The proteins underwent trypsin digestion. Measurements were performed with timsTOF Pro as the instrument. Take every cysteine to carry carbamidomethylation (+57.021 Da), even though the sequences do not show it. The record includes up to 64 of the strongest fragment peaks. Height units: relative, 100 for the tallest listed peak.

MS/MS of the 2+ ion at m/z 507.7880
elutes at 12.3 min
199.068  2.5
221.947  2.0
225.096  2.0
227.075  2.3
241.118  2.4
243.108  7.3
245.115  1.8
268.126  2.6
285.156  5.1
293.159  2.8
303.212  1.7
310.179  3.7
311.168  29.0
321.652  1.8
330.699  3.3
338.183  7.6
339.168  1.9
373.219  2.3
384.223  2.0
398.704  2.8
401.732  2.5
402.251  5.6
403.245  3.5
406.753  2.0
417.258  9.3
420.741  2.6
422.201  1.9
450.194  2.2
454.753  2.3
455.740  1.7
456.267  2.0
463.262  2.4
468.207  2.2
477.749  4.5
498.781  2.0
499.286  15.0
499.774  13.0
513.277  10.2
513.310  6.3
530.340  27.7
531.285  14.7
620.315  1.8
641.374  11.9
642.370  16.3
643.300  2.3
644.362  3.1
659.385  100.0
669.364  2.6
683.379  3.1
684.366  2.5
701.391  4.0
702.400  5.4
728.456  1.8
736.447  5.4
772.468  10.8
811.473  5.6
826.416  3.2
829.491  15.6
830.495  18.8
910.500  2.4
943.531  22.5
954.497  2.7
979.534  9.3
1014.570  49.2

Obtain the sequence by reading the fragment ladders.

The uncharged mass of the precursor at m/z 507.7880 (2+) is 1013.561 Da.

Start at 19.018 (water plus a proton) and follow the y series from the C-terminus:
y2 303.212: +284.194 = a mass that would fit K + R
y3 417.258: +114.046 = N
y4 530.340: +113.082 = L/I
y5 659.385: +129.045 = E
y6 772.468: +113.083 = L/I
y7 829.491: +57.023 = G
y8 943.531: +114.040 = N
MH+ minus the last y ion: 71.04 = A

So far the sequence reads ANGLELN{284.194}, with masses in place of the unread parts. L = Leu or Ile.

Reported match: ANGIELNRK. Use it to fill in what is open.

- RK: calculated 284.196, observed 284.194
Peptide mass: 1013.562 Da (calculated).

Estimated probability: 0.99
Peak assignments: 303.212 = y2+, 417.258 = y3+, 530.340 = y4+, 659.385 = y5+, 772.468 = y6+, 829.491 = y7+, 943.531 = y8+, 243.108 = b3+, 513.310 = y4-NH3+, 641.374 = y5-H2O+, 811.473 = y7-H2O+, 463.262 = y8-H2O++, 225.096 = b3-H2O+, 338.183 = b4-H2O+, 339.168 = b4-NH3+, 468.207 = b5-NH3+, 498.781 = precursor-H2O++, 1014.570 = precursor+, 285.156 = internal NGI, 513.277 = internal ELNR